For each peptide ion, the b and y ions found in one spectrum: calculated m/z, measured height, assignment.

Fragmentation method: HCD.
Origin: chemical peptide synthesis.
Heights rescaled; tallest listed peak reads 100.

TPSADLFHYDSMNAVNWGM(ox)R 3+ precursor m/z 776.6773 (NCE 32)
(175.119,48) y1,
(199.108,83) b2,
(286.140,26) b3,
(379.176,34) y3,
(435.211,19) b8^2,
(472.204,13) b5,
(565.255,51) y4,
(574.256,28) b10^2,
(585.288,10) b6,
(617.772,30) b11^2,
(679.298,100) y5,
(740.314,17) b13^2,
(775.833,12) b14^2,
(778.366,56) y6,
(798.838,17) y13^2,
(849.404,29) y7,
(869.415,17) b8,
(928.914,9) y15^2,
(963.447,36) y8,
(1021.946,9) y17^2,
(1065.462,28) y18^2,
(1147.505,13) b10,
(1181.519,21) y10,
(1234.537,17) b11,
(1296.546,22) y11,
(1459.609,23) y12

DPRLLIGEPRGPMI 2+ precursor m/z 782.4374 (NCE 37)
(132.102,1) y1,
(263.142,1) y2,
(360.195,1) y3,
(651.370,1) b12^2,
(670.370,14) y6,
(676.398,1) y12^2,
(724.924,100) y13^2,
(856.435,5) y8,
(894.504,1) b8,
(969.519,3) y9,
(1082.603,3) y10,
(1195.687,4) y11

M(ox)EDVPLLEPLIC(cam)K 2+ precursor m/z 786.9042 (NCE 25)
(147.113,1) y1,
(277.085,17) b2,
(307.143,8) y2,
(392.112,43) b3,
(420.228,2) y3,
(491.181,58) b4,
(493.291,1) y8^2,
(533.312,1) y4,
(541.818,6) y9^2,
(588.233,1) b5,
(591.352,1) y10^2,
(630.364,22) y5,
(701.317,2) b6,
(759.407,9) y6,
(814.401,4) b7,
(872.491,5) y7,
(943.444,5) b8,
(985.575,3) y8,
(1082.628,100) y9,
(1153.581,1) b10,
(1181.696,5) y10,
(1266.665,1) b11,
(1296.723,5) y11,
(1425.766,1) y12

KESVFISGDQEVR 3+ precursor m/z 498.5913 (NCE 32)
(175.119,14) y1,
(258.145,9) b2,
(266.148,3) y4^2,
(274.187,22) y2,
(296.160,1) b5^2,
(323.661,2) y5^2,
(345.177,3) b3,
(352.172,1) y6^2,
(395.688,6) y7^2,
(396.219,3) b7^2,
(403.230,15) y3,
(444.245,19) b4,
(531.289,37) y4,
(591.314,65) b5,
(646.315,21) y5,
(703.337,53) y6,
(790.369,100) y7,
(903.453,7) y8,
(963.478,1) b9

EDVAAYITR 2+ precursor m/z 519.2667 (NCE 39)
(175.119,29) y1,
(245.077,54) b2,
(276.167,18) y2,
(276.661,1) y4^2,
(344.145,8) b3,
(389.251,26) y3,
(415.182,1) b4,
(552.314,61) y4,
(623.351,84) y5,
(694.388,100) y6,
(793.457,24) y7,
(908.484,6) y8

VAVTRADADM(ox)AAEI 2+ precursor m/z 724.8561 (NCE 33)
(132.102,9) y1,
(171.113,25) b2,
(261.145,10) y2,
(270.181,5) b3,
(332.182,3) y3,
(371.229,1) b4,
(403.219,1) y4,
(450.233,30) b9^2,
(523.750,100) b10^2,
(527.330,6) b5,
(559.269,24) b11^2,
(594.788,4) b12^2,
(598.367,5) b6,
(659.309,1) b13^2,
(713.394,20) b7,
(784.431,13) b8,
(899.458,52) b9,
(1046.494,24) b10,
(1117.531,25) b11,
(1179.531,2) y11,
(1188.568,34) b12,
(1278.599,2) y12,
(1317.610,7) b13

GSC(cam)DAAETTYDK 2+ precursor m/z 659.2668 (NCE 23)
(147.113,15) y1,
(305.091,33) b3,
(420.118,27) b4,
(425.203,35) y3,
(491.155,51) b5,
(526.251,26) y4,
(562.193,19) b6,
(587.240,100) y10^2,
(627.298,64) y5,
(756.341,54) y6,
(827.378,77) y7,
(898.415,46) y8,
(1013.442,61) y9

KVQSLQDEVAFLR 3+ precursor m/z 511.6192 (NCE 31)
(175.119,9) y1,
(218.139,1) y3^2,
(228.171,3) b2,
(253.658,1) y4^2,
(278.676,1) b5^2,
(288.203,9) y2,
(303.192,2) y5^2,
(342.706,1) b6^2,
(356.229,12) b3,
(400.219,2) b7^2,
(435.271,32) y3,
(443.261,9) b4,
(464.740,1) b8^2,
(506.309,100) y4,
(556.345,18) b5,
(605.377,46) y5,
(684.404,9) b6,
(734.420,10) y6,
(799.431,19) b7,
(849.446,22) y7,
(928.473,22) b8,
(977.505,2) y8,
(1027.542,2) b9,
(1098.579,1) b10